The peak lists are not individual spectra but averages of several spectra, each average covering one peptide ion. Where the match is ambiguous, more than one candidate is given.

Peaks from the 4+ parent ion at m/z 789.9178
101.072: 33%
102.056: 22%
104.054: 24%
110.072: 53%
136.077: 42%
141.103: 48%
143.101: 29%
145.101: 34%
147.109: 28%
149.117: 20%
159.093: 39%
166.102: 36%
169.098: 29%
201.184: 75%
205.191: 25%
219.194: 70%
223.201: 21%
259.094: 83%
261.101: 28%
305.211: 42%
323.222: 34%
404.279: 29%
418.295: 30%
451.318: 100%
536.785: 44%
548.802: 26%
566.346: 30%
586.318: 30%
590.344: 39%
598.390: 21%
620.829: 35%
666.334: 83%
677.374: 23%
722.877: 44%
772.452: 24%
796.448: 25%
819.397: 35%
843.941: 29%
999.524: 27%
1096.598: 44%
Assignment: (itraq8)-IVTSHDDVC(cam)LIEFQVPASQDFK(itraq8)
Estimated confidence: 90%
Other possibilities: none close
PTMs: an iTRAQ 8-plex tag on the N-terminus, carbamidomethylation on C9 and an iTRAQ 8-plex tag on K22; Formula: C127[13C]14H222N34[15N]2O43S; Theoretical neutral mass: 3155.6423 Da; Cleavages seen: 9 of 21; Organism: Escherichia coli
Fragment annotation: 101.072 imm. Q | 102.056 imm. E | 110.072 imm. H | 305.211 whole tag | 418.295 b(1) | 451.318 y(1) | 536.785 b(7)++ | 548.802 y(7)++ | 586.318 b(8)++ | 598.390 y(2) | 666.334 b(9)++ | 722.877 b(10)++ | 843.941 b(12)++ | 1096.598 y(7)

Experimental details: Derived from Escherichia coli. Fragmentation technique: HCD.